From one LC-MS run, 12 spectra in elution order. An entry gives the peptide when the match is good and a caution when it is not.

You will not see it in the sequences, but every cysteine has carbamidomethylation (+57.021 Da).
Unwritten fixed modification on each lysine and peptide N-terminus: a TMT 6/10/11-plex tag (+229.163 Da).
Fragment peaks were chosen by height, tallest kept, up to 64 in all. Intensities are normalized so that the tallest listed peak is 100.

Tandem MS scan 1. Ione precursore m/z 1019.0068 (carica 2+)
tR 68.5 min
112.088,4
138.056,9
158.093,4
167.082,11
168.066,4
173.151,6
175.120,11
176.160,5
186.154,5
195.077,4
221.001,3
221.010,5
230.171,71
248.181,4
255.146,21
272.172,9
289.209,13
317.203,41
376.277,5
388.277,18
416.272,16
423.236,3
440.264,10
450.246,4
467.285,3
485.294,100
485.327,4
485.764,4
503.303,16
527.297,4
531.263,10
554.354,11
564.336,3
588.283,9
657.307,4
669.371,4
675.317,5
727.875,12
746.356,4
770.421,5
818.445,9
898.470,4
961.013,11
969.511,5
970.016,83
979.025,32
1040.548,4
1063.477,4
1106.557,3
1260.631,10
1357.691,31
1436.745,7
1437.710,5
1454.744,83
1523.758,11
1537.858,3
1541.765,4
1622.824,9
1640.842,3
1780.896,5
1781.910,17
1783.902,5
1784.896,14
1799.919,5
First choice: SVS[+79.9663]PPGYAAQTAASPAPR - 99%
Elemental formula: C83[13C]4H139N23[15N]O30P
Marked peaks: y1 at 175.120, y2 at 272.172, y4 at 440.264, y5 at 527.297, y7 at 669.371, y8 at 770.421, y9 at 898.470, y10 at 969.511, y11 at 1040.548, y13 at 1260.631, y14 at 1357.691, y15 at 1454.744, y15^2 at 727.875, b1 at 317.203, b2 at 416.272, y1-17 at 158.093, y2-17 at 255.146, y4-17 at 423.236, y15-18 at 1436.745, y15-17 at 1437.710, y16-98 at 1523.758, y17-98 at 1622.824, b3-98 at 485.294, a1 at 289.209, a2 at 388.277, prec-98^2 at 970.016, internal PGYAAQ at 588.283, R-17 immonium at 112.088, whole tag at 230.171

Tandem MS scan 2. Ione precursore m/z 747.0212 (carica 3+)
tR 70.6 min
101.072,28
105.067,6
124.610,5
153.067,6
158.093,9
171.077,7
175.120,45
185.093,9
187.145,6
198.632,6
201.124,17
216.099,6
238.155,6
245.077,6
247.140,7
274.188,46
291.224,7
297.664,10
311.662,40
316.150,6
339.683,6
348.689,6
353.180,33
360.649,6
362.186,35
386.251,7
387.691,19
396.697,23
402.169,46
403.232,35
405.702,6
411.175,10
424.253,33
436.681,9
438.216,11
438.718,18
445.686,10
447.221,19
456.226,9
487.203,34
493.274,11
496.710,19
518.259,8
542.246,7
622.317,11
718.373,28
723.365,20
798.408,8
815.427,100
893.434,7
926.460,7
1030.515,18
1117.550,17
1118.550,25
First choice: GHS[+79.9663]ETSTLSSQPSIDEVR - 99%
Elemental formula: C86[13C]4H149N25[15N]O38P
Marked peaks: y1 at 175.120, y2 at 274.188, y3 at 403.232, y4 at 518.259, y6 at 718.373, y7 at 815.427, y9 at 1030.515, y10 at 1117.550, b2 at 424.253, b4^2 at 360.649, b5^2 at 411.175, y1-17 at 158.093, y7-17 at 798.408, y8-17 at 926.460, b3-98 at 493.274, b3-98^2 at 247.140, b4-98 at 622.317, b4-98^2 at 311.662, b5-98 at 723.365, b5-98^2 at 362.186, b5-18^2 at 402.169, b6-98^2 at 405.702, b6-18^2 at 445.686, b7-98^2 at 456.226, internal PS at 185.093, internal LS at 201.124, internal SQ at 216.099, internal DE at 245.077, internal SID at 316.150, internal PSIDE at 542.246, Q immonium at 101.072

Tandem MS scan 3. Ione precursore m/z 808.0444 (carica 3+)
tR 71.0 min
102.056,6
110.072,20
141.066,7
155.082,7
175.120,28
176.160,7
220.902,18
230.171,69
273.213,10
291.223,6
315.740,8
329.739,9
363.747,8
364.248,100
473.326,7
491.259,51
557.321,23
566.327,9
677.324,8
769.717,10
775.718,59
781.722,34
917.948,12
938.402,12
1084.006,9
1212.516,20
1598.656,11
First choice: AKS[+79.9663]PSSDSWTCADASTGR - 85%
Elemental formula: C91[13C]8H159N26[15N]2O38PS
Marked peaks: y1 at 175.120, y5 at 491.259, y7 at 677.324, y9 at 938.402, b2^2 at 329.739, b3-98^2 at 364.248, b7-98^2 at 557.321, a1 at 273.213, whole tag at 230.171

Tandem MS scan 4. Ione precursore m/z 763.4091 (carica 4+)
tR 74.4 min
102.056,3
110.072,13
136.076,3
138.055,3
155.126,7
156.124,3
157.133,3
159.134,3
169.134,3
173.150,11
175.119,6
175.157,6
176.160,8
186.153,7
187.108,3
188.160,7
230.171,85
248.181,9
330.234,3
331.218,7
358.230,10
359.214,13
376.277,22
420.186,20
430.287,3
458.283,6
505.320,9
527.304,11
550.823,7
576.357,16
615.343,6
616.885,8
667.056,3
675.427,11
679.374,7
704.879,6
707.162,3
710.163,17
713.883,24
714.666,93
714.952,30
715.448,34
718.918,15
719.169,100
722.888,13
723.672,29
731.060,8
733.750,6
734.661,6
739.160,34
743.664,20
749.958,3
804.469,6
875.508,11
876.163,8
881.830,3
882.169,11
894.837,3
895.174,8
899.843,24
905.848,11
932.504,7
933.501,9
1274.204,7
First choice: EVS[+79.9663]SKEEQS[+79.9663]PVKAEVAEK - 75%; else EVSS[+79.9663]KEEQS[+79.9663]PVKAEVAEK - 25%
The peaks do not settle the modification site.
Marked peaks under the best match: y1 at 376.277, y2 at 505.320, y3 at 576.357, y4 at 675.427, y5 at 804.469, y6 at 875.508, y7^2 at 616.885, y9^2 at 714.952, b1 at 359.214, b2 at 458.283, b3-98 at 527.304, b6-98^2 at 550.823, b7-98^2 at 615.343, b8-98^2 at 679.374, a1 at 331.218, a2 at 430.287, E immonium at 102.056, whole tag at 230.171, y9^2 13C at 715.448

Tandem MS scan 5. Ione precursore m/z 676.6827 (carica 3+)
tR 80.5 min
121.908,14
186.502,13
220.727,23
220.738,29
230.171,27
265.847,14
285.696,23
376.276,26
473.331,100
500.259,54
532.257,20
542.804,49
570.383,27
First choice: RQEM[+15.9949]ESGITT[+79.9663]PPK - 75%; else RQEM[+15.9949]ESGIT[+79.9663]TPPK - 10%
The peaks do not settle the modification site.
Marked peaks under the best match: y1 at 376.276, y2 at 473.331, y3 at 570.383, y3^2 at 285.696, b7^2 at 532.257, whole tag at 230.171

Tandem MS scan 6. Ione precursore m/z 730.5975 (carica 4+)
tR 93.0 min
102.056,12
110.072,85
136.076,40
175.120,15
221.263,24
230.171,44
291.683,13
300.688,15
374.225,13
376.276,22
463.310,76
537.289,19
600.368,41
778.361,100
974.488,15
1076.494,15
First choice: GSYGS[+79.9663]DPEEEEYRQQLAAHSK - 85%
Elemental formula: C116[13C]8H190N31[15N]2O46P
Marked peaks: y1 at 376.276, y2 at 463.310, y3 at 600.368, y3^2 at 300.688, b2 at 374.225, b3 at 537.289, y3-18^2 at 291.683, b6-98 at 778.361, E immonium at 102.056, H immonium at 110.072, Y immonium at 136.076, whole tag at 230.171

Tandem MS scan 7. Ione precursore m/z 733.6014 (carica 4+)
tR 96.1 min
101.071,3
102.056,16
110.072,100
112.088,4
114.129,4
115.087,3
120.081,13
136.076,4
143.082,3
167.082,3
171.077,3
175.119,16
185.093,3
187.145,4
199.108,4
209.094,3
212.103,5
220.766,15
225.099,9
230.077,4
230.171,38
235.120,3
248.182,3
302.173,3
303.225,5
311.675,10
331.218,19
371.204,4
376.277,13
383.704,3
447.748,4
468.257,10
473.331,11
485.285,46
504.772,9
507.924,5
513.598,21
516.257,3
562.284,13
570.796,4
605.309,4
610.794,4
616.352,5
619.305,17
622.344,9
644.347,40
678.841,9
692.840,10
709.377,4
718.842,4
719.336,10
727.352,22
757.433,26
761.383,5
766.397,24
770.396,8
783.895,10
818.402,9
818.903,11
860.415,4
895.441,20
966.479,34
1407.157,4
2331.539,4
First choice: TPSELHNDNFS[+79.9663]LSTIAEGSHPNVR - 95%
Elemental formula: C119[13C]4H193N35[15N]O45P
Marked peaks: y1 at 175.119, y4 at 485.285, y5 at 622.344, y5^2 at 311.675, y6 at 709.377, y7 at 766.397, y7^2 at 383.704, y8 at 895.441, y9 at 966.479, b1 at 331.218, b4 at 644.347, b5 at 757.433, b6^2 at 447.748, b7^2 at 504.772, b8^2 at 562.284, b9^2 at 619.305, b10^2 at 692.840, y3-17 at 371.204, y4-17 at 468.257, b9-17^2 at 610.794, b11-98^2 at 727.352, b12-98^2 at 783.895, a1 at 303.225, a4 at 616.352, internal PS-18 at 167.082, internal PS at 185.093, internal PN at 212.103, internal SH at 225.099, internal ND at 230.077, internal HP at 235.120, internal LST at 302.173, E immonium at 102.056, H immonium at 110.072, R-17 immonium at 112.088, F immonium at 120.081, whole tag at 230.171

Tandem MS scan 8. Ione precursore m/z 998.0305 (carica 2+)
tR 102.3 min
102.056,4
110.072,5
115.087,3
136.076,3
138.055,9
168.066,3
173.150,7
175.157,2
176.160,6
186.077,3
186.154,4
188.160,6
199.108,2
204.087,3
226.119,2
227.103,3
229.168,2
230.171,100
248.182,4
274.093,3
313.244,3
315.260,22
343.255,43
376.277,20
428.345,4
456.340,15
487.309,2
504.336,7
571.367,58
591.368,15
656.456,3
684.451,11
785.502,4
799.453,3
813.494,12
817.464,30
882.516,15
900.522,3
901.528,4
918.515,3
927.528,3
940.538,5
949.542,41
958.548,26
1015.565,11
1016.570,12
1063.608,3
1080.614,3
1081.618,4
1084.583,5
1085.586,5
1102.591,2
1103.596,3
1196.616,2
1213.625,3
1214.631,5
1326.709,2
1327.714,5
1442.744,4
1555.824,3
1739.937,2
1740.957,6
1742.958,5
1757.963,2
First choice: LIDLES[+79.9663]PTPESQK - 98%
Elemental formula: C79[13C]8H146N17[15N]2O31P
Marked peaks: y1 at 376.277, y2 at 504.336, y3 at 591.368, y5 at 817.464, y6 at 918.515, y7 at 1015.565, b1 at 343.255, b2 at 456.340, b3 at 571.367, b4 at 684.451, b5 at 813.494, y2-17 at 487.309, y5-18 at 799.453, y8-98 at 1084.583, y9-98 at 1213.625, y10-98 at 1326.709, b6-98 at 882.516, b8-98 at 1080.614, a1 at 315.260, a2 at 428.345, a4 at 656.456, a5 at 785.502, internal PT at 199.108, internal PE at 227.103, E immonium at 102.056, whole tag at 230.171, y7 13C at 1016.570, b8-98 13C at 1081.618, y8-98 13C at 1085.586, y9-98 13C at 1214.631

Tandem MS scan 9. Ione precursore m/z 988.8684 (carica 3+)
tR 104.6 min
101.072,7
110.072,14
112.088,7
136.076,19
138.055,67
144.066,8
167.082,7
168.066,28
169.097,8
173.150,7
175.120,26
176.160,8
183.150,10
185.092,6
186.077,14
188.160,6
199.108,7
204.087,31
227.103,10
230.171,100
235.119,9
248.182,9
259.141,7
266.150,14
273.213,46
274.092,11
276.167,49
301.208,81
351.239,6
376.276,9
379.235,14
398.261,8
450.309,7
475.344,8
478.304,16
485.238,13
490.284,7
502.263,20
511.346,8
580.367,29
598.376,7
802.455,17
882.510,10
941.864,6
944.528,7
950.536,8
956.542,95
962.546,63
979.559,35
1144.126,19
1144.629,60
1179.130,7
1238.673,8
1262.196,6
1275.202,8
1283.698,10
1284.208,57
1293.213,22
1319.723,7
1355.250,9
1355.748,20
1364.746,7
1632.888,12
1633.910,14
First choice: APLS[+79.9663]PSLNSRPSPISATPPALVPETR - 75%; else APLSPS[+79.9663]LNSRPSPISATPPALVPETR - 10%
The peaks do not settle the modification site.
Marked peaks under the best match: y1 at 175.120, y2 at 276.167, y4 at 502.263, y8 at 882.510, y9 at 979.559, y9^2 at 490.284, y12 at 1238.673, y16 at 1632.888, y22^2 at 1144.126, b1 at 301.208, b2 at 398.261, b3 at 511.346, y2-17 at 259.141, y4-17 at 485.238, y25-98^2 at 1283.698, b4-98 at 580.367, b17-98^2 at 944.528, a1 at 273.213, internal PPA at 266.150, internal PPAL at 379.235, internal PPALV at 478.304, R-17 immonium at 112.088, whole tag at 230.171

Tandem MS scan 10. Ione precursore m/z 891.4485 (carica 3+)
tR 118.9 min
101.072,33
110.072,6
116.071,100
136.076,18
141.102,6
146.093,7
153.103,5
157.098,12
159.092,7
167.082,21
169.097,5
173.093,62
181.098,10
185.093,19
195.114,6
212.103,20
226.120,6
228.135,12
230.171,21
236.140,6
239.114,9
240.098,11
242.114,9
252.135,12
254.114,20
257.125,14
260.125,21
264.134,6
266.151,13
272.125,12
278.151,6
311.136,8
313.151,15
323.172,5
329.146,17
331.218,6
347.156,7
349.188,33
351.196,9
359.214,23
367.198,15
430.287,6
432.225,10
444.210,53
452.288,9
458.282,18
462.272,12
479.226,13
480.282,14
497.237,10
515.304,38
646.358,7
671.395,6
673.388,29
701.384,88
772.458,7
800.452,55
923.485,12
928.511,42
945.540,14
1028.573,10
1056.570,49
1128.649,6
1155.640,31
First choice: EVGWVQQVPNTTT[+79.9663]PPATLPSSGP - 60%; else EVGWVQQVPNT[+79.9663]TTPPATLPSSGP - 20%; else EVGWVQQVPNTT[+79.9663]TPPATLPSSGP - 15%
The peaks do not settle the modification site.
Marked peaks under the best match: y1 at 116.071, y2 at 173.093, y3 at 260.125, y4 at 347.156, y5 at 444.210, y10 at 923.485, b1 at 359.214, b2 at 458.282, b3 at 515.304, b4 at 701.384, b5 at 800.452, b6 at 928.511, b7 at 1056.570, b8 at 1155.640, y3-18 at 242.114, y4-18 at 329.146, a1 at 331.218, a2 at 430.287, a4 at 673.388, a5 at 772.458, a7 at 1028.573, internal PA-28 at 141.102, internal VG at 157.098, internal PS-18 at 167.082, internal PA at 169.097, internal PS at 185.093, internal PP at 195.114, internal PN at 212.103, internal VQ at 228.135, internal PSS-18 at 254.114, internal QQ at 257.125, internal PPA at 266.151, internal PSS at 272.125, internal PNT at 313.151, internal PPAT at 367.198, internal PPATL at 480.282, Q immonium at 101.072, W immonium at 159.092, whole tag at 230.171

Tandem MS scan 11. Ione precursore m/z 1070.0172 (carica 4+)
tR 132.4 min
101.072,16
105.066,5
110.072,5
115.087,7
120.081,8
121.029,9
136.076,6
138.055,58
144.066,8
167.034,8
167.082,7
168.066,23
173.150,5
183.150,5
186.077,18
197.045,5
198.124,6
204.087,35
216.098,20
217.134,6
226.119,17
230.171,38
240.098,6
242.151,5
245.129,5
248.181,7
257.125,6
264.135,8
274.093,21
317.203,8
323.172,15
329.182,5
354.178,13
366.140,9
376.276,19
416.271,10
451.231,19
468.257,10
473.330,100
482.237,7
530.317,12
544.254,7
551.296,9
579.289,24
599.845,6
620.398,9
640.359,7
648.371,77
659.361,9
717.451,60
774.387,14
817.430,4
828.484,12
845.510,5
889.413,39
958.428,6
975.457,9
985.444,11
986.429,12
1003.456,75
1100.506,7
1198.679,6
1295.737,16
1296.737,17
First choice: SVNEDDNPPS[+79.9663]PIGGDM[+15.9949]M[+15.9949]DSLISQLQPPQQQPFPK - 75%; else SVNEDDNPPSPIGGDM[+15.9949]M[+15.9949]DS[+79.9663]LISQLQPPQQQPFPK - 5%; else SVNEDDNPPSPIGGDM[+15.9949]M[+15.9949]DSLIS[+79.9663]QLQPPQQQPFPK - 5%
The peaks do not settle the modification site.
Marked peaks under the best match: y1 at 376.276, y2 at 473.330, y3 at 620.398, y4 at 717.451, y5 at 845.510, y8 at 1198.679, y8^2 at 599.845, y9 at 1295.737, y9^2 at 648.371, b1 at 317.203, b2 at 416.271, b3 at 530.317, b4 at 659.361, b5 at 774.387, b6 at 889.413, b7 at 1003.456, b8 at 1100.506, y5-17 at 828.484, b7-18 at 985.444, b7-17 at 986.429, a7 at 975.457, internal QP-28 at 198.124, internal SQ at 216.098, internal PF-28 at 217.134, internal QP at 226.119, internal QL at 242.151, internal PF at 245.129, internal QQ at 257.125, internal QPP at 323.172, internal ISQ at 329.182, internal PQQ at 354.178, internal QPPQ at 451.231, internal PQQQ at 482.237, internal PPQQQ at 579.289, Q immonium at 101.072, F immonium at 120.081, whole tag at 230.171, y9 13C at 1296.737

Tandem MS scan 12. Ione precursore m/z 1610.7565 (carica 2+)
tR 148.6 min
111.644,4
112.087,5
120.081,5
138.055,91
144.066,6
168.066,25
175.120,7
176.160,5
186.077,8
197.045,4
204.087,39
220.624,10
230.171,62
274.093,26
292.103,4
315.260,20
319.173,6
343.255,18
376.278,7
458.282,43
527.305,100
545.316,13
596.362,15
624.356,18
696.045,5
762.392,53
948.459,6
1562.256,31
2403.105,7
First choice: LDSPPPS[+79.9663]PITEASEAAEAAEADSWAVSGR - 50%; else LDS[+79.9663]PPPSPITEASEAAEAAEADSWAVSGR - 25%; else LDSPPPSPITEAS[+79.9663]EAAEAAEADSWAVSGR - 5%
The peaks do not settle the modification site.
Marked peaks under the best match: y1 at 175.120, y3 at 319.173, y7 at 762.392, y9 at 948.459, b1 at 343.255, b2 at 458.282, b3 at 545.316, b3-18 at 527.305, b4-18 at 624.356, a1 at 315.260, R-17 immonium at 112.087, whole tag at 230.171

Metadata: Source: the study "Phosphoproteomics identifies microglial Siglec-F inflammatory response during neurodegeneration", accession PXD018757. Organism of origin: Mus musculus. Sample conditions: method: TMT labelled, phosphopeptide enrichment, LC-MS/MS. Enzymatic digestion was performed using trypsin. The peptide ions were fragmented by HCD.